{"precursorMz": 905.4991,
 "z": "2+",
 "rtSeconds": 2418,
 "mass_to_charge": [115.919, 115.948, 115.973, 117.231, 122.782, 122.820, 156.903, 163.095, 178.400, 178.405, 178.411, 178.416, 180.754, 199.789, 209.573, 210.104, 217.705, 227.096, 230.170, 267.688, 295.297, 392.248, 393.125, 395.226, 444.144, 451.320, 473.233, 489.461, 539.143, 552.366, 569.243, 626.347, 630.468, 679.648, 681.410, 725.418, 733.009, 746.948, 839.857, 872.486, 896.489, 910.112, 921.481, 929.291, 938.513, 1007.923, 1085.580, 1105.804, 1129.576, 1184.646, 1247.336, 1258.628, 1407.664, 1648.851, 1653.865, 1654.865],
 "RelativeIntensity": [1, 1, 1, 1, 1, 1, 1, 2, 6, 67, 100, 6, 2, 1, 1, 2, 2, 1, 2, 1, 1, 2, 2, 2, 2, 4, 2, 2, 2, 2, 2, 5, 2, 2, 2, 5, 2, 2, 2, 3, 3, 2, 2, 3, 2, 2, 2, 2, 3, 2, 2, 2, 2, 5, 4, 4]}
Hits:
- (tmtpro)-SSFVFQEETK(tmtpro) (confidence 0.90)
Mods: a TMTpro tag on the N-terminus and a TMTpro tag on K10
Error: +1.7 ppm
Explained intensity: 14%
Observed mass: 1808.984 Da
Specificity: one end was not made by the enzyme
Peak labels:
* 626.347 = b3
* 725.418 = b4
* 451.320 = y1
* 872.486 = b5
* 1129.576 = b7
* 896.489 = precursor-H2O++
* 681.410 = y3
* 938.513 = y5
* 392.248 = b1
* 921.481 = y5-NH3
* 552.366 = y2
* 1258.628 = b8
* 1085.580 = y6
* 1184.646 = y7

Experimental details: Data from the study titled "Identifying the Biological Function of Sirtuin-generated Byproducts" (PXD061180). Sample source (organism): Homo sapiens. Experimental condition: strain: HCT116; material: cell lysate; extract: soluble fraction after 48-58 °C heat gradient; multiplexed treatments: water control, O-acetyl-ADP-ribose, ADP-ribose, nicotinamide, NAD, AMP (1 mM each). Digestion enzyme: trypsin. The peptide ions were fragmented by HCD; the mass spectrometer was Orbitrap Fusion Lumos.